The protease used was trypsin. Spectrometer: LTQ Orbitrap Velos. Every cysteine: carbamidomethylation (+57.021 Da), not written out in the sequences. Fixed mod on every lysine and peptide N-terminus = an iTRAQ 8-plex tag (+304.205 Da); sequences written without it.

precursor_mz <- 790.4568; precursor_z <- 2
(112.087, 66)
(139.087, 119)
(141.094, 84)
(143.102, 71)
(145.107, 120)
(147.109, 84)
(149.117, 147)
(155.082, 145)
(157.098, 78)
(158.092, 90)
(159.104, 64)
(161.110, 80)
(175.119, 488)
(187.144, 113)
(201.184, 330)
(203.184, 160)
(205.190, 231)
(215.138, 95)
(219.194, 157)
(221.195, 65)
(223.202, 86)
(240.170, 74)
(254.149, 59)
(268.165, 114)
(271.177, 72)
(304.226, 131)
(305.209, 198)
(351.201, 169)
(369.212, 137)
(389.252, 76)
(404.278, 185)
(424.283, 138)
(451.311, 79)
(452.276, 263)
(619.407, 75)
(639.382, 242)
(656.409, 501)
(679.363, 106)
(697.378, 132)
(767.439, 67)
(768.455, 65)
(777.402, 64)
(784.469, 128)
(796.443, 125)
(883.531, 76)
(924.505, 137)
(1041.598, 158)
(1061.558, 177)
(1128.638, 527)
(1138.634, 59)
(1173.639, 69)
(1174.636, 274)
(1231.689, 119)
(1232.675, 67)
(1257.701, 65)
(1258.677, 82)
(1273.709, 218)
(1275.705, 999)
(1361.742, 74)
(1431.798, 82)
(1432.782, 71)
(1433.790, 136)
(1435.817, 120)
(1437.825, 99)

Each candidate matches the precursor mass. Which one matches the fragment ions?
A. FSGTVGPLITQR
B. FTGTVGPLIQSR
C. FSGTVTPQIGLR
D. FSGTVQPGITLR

Option D. Series b and y, matched ions: 8 for A, 3 for B, 8 for C and 11 for D.

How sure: firm
Marked peaks:
112.087: R-NH3 immonium
155.082: int. PG
158.092: y1-NH3
175.119: y1
187.144: int. IT-CO
215.138: int. IT
268.165: int. PGI
271.177: y2-NH3
305.209: tag ion
369.212: int. PGIT
389.252: y3
424.283: a1
452.276: b1
639.382: y6-NH3
656.409: y6
679.363: b4-H2O
697.378: b4
767.439: y7-NH3
768.455: a5
784.469: y7
796.443: b5
883.531: y8
924.505: b6
1041.598: y10
1061.558: b8-NH3
1128.638: y11
1173.639: b9-H2O
1174.636: b9-NH3
1275.705: b10-NH3